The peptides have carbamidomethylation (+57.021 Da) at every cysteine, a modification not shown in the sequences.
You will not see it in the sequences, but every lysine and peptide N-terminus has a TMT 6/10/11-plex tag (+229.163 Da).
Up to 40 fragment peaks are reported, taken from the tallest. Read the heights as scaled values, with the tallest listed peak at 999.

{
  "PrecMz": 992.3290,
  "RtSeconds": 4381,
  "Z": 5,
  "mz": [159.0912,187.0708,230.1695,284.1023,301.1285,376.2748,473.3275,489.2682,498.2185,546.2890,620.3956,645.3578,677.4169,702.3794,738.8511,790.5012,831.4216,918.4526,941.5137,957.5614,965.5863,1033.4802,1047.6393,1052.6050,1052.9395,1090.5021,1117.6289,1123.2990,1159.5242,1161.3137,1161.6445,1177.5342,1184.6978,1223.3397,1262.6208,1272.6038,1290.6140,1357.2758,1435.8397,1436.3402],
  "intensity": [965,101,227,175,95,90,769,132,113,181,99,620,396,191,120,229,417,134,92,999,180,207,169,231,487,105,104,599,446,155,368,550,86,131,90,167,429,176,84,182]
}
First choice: CVGVGESDGSIWNPDGIDPKELEDFKLQHGSILGFPK - 0.99
Modifications: only the fixed ones | Chemical formula: C212[13C]16H354N50[15N]4O66S | Calculated monoisotopic mass: 4956.6143 Da | Precursor mass error: -1.1 ppm | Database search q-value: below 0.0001 | Order taken from the database: C1-V2, P14-D15, G16-D18, P19-D24, F25-Q28, G30-I32
Fragment matches:
imm W: 159.09
int GE: 187.07
intact tag: 230.17
int WN: 301.13
y1: 376.27
y2: 473.33
b2: 489.27
int PDGID: 498.22
b3: 546.29
y3: 620.40
b4: 645.36
y4: 677.42
b5: 702.38
y5: 790.50
b6: 831.42
b7: 918.45
int PKELED: 941.51
y19+++: 957.56
y13++: 965.59
b8: 1033.48
y8: 1047.64
y22+++: 1052.61
y22+++ M+1: 1052.94
b9: 1090.50
y24+++: 1123.30
b10-H2O: 1159.52
y25+++: 1161.31
y25+++ M+1: 1161.64
b10: 1177.53
y9: 1184.70
y26+++: 1223.34
b20-H2O++: 1262.62
b11-H2O: 1272.60
b11: 1290.61
y19++: 1435.84
y19++ M+1: 1436.34

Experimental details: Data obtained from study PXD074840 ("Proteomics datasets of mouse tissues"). Sample from Mus musculus. Tissue lysis in RIPA, acetone precipitation, trypsin digestion, TMT11plex labelling, ZIC-HILIC glycopeptide enrichment; Vanquish Neo nanoLC, Orbitrap Exploris 240, DDA stepped HCD. Sample details: strain: C57BL/6N; sex: male and female mixed in TMT set. The peptides come from proteins digested with trypsin. Spectra from Orbitrap Exploris 240, fragmentation method HCD.